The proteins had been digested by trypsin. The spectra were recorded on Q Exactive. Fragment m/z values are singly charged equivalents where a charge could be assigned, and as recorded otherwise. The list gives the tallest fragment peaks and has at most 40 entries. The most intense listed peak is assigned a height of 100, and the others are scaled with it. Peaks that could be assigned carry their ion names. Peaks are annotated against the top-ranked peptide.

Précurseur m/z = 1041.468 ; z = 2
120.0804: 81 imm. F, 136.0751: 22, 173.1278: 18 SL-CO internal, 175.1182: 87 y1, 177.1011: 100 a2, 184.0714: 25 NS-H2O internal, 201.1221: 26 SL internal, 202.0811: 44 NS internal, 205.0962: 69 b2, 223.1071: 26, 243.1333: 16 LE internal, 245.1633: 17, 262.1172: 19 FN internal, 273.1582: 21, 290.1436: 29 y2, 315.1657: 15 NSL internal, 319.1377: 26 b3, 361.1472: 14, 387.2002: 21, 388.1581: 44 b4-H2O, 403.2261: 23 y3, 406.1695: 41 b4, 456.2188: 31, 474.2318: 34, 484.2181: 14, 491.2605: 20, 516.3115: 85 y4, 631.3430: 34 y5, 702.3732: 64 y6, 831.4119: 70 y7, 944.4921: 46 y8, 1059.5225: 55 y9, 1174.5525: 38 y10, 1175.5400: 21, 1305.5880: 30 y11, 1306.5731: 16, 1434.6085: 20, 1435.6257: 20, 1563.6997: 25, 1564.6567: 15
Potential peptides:
1. GFNSLEEMDDIEADLLDR	99%
Calculated mass: 2080.9259 Da | Bond coverage: 14 of 17 | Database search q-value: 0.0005 | Precursor neutral mass: 2080.921 Da